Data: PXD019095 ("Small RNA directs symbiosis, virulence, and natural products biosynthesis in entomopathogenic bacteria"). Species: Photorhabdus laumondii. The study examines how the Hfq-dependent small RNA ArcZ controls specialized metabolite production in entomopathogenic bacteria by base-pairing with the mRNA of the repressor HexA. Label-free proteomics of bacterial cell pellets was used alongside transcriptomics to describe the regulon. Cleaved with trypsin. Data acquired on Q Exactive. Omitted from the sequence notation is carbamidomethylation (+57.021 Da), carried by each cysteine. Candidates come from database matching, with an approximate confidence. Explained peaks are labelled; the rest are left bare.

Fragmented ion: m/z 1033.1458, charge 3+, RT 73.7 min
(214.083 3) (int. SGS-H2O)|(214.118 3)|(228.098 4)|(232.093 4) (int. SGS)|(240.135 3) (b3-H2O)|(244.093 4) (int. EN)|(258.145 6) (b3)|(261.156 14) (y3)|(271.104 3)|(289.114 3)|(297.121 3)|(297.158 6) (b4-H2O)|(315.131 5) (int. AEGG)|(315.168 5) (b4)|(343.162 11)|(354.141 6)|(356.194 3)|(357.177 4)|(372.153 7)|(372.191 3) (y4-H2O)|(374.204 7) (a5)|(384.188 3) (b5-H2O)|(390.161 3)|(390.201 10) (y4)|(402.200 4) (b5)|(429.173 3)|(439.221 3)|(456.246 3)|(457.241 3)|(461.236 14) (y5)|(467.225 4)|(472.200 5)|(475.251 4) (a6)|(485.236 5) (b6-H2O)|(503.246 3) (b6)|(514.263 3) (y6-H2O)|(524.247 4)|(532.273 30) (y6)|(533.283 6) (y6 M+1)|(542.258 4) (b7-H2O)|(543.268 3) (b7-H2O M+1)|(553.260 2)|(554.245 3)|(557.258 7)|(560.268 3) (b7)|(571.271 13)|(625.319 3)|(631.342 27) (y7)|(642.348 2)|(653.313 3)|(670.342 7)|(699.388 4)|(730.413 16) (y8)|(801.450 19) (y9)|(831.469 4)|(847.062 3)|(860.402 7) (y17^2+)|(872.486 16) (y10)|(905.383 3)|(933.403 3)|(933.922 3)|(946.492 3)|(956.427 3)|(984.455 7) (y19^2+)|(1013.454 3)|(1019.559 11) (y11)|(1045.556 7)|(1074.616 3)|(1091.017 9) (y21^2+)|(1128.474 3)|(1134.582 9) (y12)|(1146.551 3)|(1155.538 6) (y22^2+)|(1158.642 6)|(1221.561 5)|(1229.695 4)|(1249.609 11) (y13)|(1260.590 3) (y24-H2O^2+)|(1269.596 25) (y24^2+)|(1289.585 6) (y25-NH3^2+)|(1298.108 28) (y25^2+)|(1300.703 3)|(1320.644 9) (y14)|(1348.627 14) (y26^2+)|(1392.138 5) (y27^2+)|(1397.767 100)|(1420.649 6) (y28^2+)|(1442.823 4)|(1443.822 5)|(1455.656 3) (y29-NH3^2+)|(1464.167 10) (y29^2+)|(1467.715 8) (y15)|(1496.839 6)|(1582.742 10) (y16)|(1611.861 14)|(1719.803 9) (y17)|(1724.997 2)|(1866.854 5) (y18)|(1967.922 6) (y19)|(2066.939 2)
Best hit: GISGSTGPMENVTFHDFADDFAAVVAAEGGK, probability 99%
Mods: none
Formula: C135H201N35O47S
Calculated monoisotopic mass: 3096.4135 Da
Precursor mass error: +0.7 ppm
Matched intensity: 59%
Species: Photorhabdus laumondii
Order not fixed by the main ion series: G1-I2, P8-M9, N11-V12, G29-K31
Likely co-fragmented peptide: VNEIDVPAAIVDSEIDVLR (2+), giving b2 (214.118), b3 (343.162), b4 (456.246), b5 (571.271), b6 (670.342), y7 (831.469), y8 (946.492), y9 (1045.556), y10 (1158.642), y12 (1300.703), y13 (1397.767), y14 (1496.839), y15 (1611.861)